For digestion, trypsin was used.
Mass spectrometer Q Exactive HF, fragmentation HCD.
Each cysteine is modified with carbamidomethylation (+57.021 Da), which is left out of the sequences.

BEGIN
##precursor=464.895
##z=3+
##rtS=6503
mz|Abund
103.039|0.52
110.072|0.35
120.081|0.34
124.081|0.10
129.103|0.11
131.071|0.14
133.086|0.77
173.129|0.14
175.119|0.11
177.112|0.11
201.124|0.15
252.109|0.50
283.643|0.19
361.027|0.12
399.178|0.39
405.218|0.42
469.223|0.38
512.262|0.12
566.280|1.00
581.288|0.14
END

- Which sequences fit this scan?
  NHFLSLDPYMR (almost certain)

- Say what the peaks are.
  immonium H at 110.072, immonium F at 120.081, LS-28 internal at 173.129, y1 at 175.119, LS internal at 201.124, b2 at 252.109, y4(2+) at 283.643, b3 at 399.178, y3 at 469.223, b4 at 512.262, y4 at 566.280, b5-18 at 581.288

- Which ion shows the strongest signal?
  It is y4 at m/z 566.280: the last 4 residues (PYMR), charge 1+.

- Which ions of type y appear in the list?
  y1, y3 and y4.

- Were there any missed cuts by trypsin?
  The peptide contains none.

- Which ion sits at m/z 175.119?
  Ion: y1. m/z: 175.119. Corresponds to the last residue (R), charge 1+.